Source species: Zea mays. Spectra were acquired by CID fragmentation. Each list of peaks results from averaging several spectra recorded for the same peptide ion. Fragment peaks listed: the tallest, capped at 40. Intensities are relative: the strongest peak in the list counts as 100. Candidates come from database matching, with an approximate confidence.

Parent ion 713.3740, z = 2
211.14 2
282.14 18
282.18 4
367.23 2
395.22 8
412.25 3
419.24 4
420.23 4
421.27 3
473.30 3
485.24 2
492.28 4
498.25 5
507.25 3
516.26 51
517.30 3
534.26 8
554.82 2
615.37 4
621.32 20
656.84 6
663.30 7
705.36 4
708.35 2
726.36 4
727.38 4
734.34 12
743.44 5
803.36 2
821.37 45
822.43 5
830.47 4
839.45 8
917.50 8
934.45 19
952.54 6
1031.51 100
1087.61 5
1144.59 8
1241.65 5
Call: [Acetyl]-AAPLPLSAEDMLR
Probability: 99%
Chemical formula: C62H104N16O20S
Peak annotations:
211.14 2 internal-PL
282.14 18 b3
282.18 4 internal-APL
367.23 2 a4
395.22 8 b4
412.25 3 n/a
419.24 4 y3
420.23 4 n/a
421.27 3 internal-PLPL
473.30 3 n/a
485.24 2 n/a
492.28 4 b5
498.25 5 internal-PLSAE
507.25 3 y9-H2O++
516.26 51 y9++
517.30 3 n/a
534.26 8 y4
554.82 2 n/a
615.37 4 n/a
621.32 20 y11++
656.84 6 y12++
663.30 7 y5
705.36 4 n/a
708.35 2 n/a
726.36 4 n/a
727.38 4 n/a
734.34 12 y6
743.44 5 n/a
803.36 2 y7-H2O
821.37 45 y7
822.43 5 n/a
830.47 4 n/a
839.45 8 n/a
917.50 8 n/a
934.45 19 y8
952.54 6 n/a
1031.51 100 y9
1087.61 5 n/a
1144.59 8 y10
1241.65 5 y11